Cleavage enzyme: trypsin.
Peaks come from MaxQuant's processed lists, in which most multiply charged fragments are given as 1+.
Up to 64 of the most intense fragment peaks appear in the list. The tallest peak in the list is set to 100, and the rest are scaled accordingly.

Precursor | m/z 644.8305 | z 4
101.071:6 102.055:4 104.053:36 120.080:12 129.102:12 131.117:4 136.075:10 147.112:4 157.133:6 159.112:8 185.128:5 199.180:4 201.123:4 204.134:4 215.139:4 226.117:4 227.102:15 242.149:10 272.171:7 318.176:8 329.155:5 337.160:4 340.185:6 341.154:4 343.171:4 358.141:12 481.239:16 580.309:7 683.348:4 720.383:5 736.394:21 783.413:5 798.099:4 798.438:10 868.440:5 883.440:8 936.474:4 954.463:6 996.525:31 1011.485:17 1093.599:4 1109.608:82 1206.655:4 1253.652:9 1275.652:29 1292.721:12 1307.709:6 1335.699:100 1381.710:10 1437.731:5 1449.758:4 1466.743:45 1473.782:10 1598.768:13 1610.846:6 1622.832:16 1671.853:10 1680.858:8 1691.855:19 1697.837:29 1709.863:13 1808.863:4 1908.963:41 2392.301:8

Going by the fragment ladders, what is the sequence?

At charge 4+, a precursor m/z of 644.8305 gives a neutral mass of 2575.293 Da.

From the C-terminus, the y series, with water plus one proton (19.018) as its origin:
y1 147.112: +128.094 = K
y2 204.134: +57.022 = G
y3 318.176: +114.042 = N
y4 481.239: +163.063 = Y
y5 580.309: +99.070 = V
y 736.394: +156.085 = a mass that would fit R, or G + V
y 954.463: +218.069 = a mass that would fit A + M(+15.99), or M + S
y 1011.485: +57.022 = G
From the final y ion to the whole peptide (MH+): 1564.82 = a stretch that the mass alone does not identify

From the N-terminus, the b series, with one proton (1.007) as its origin:
b 883.440: +882.433 = a stretch that the mass alone does not identify
b 996.525: +113.085 = L/I
b 1109.608: +113.083 = L/I
b 1206.655: +97.047 = P
b 1335.699: +129.044 = E
b 1466.743: +131.044 = M
b 1622.832: +156.089 = a mass that would fit R, or G + V
b 1709.863: +87.031 = S

Across the two ladders, b 1466.743 to the complement of y 1011.485: 99.08 = V
Across the two ladders, b 1709.863 to the complement of y 736.394: 131.05 = M

What the steps support is [882.433 Da]LLPEMVGSM[156.085 Da]VYNGK; they leave the rest open. L stands for leucine or isoleucine, which have the same mass.

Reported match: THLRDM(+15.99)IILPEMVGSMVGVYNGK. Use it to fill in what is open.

The gap of 882.433 is THLRDM(+15.99)I, calculated 882.438.
The gap of 156.085 is VG, calculated 156.090.
The whole peptide comes to 2575.296 Da, against 2575.293 measured.

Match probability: 0.98
Fragment matches: 102.055 imm(E), 104.053 imm(M), 129.102 y(1)-H2O, 136.075 imm(Y), 147.112 y(1), 204.134 y(2), 227.102 int PE, 318.176 y(3), 340.185 int LPE, 358.141 int PEM, 481.239 y(4), 580.309 y(5), 736.394 y(7), 783.413 b(13)++, 883.440 b(7), 954.463 y(9), 996.525 b(8), 1011.485 y(10), 1109.608 b(9), 1206.655 b(10), 1307.709 a(11), 1335.699 b(11), 1466.743 b(12), 1622.832 b(14), 1691.855 b(15)-H2O, 1709.863 b(15)